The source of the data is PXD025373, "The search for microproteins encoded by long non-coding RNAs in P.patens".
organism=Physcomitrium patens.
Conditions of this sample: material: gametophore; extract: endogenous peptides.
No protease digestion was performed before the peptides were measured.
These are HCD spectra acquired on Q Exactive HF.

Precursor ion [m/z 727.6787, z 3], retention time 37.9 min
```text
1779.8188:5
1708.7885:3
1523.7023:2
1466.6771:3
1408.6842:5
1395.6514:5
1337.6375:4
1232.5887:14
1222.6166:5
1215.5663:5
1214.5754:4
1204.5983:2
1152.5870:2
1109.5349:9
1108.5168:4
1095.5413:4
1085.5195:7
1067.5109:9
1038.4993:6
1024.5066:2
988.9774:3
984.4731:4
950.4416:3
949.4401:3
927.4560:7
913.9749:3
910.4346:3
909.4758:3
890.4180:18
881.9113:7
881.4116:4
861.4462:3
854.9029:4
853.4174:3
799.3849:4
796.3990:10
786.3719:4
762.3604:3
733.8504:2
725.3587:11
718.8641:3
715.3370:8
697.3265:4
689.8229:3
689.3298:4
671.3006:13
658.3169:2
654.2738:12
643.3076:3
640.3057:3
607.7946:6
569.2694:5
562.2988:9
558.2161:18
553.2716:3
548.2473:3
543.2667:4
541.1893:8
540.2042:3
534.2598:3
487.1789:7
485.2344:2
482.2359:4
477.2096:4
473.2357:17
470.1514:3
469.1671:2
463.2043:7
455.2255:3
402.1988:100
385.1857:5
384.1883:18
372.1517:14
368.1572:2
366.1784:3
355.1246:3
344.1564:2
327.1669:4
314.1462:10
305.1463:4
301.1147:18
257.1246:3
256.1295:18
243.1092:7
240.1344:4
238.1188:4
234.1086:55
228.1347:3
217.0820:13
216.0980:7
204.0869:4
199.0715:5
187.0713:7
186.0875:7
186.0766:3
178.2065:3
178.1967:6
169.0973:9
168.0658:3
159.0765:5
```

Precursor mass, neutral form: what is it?
Subtract 1.00728 from the m/z and multiply the result by 3: 2180.014 Da.

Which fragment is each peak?
234.11 y(2)+, 305.15 y(3)+, 402.20 y(4)+, 473.24 y(5)+, 658.32 y(7)+, 715.34 y(8)+, 786.37 y(9)+, 949.44 y(10)+, 187.07 b(2)+, 301.11 b(3)+, 372.15 b(4)+, 487.18 b(5)+, 558.22 b(6)+, 671.30 b(7)+, 927.46 b(9)+, 984.47 b(10)+, 1085.52 b(11)+, 543.27 b(11)++, 1232.59 b(12)+, 1395.65 b(13)+, 1466.68 b(14)+, 733.85 b(14)++, 1523.70 b(15)+, 762.36 b(15)++, 1708.79 b(17)+, 854.90 b(17)++, 1779.82 b(18)+, 890.42 b(18)++, 216.10 y(2)-H2O+, 217.08 y(2)-NH3+, 384.19 y(4)-H2O+, 455.23 y(5)-H2O+, 640.31 y(7)-H2O+, 697.33 y(8)-H2O+, 988.98 y(20)-H2O++, 1024.51 y(21)-H2O++, 355.12 b(4)-NH3+, 469.17 b(5)-H2O+, 470.15 b(5)-NH3+, 540.20 b(6)-H2O+, 541.19 b(6)-NH3+, 654.27 b(7)-NH3+, 910.43 b(9)-NH3+, 1067.51 b(11)-H2O+, 534.26 b(11)-H2O++, 1214.58 b(12)-H2O+, 1215.57 b(12)-NH3+, 607.79 b(12)-H2O++, 689.33 b(13)-H2O++, 689.82 b(13)-NH3++, 881.41 b(18)-H2O++, 881.91 b(18)-NH3++, 159.08 a(2)+, 344.16 a(4)+, 643.31 a(7)+, 1204.60 a(12)+, 169.10 int AP, 186.09 int AN, 238.12 int PAS-H2O, 240.13 int APA, 243.11 int GGQ, 256.13 int PAS, 257.12 int ANA, 314.15 int AGGQ, 327.17 int APAS, 950.44 y(10)+ isotope

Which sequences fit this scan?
{"DANADAIKQGTFYAGGQAPASQ": "99%"}

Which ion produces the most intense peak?
m/z 402.1988 corresponds to y(4)+, i.e. the last 4 residues (PASQ), charge 1+.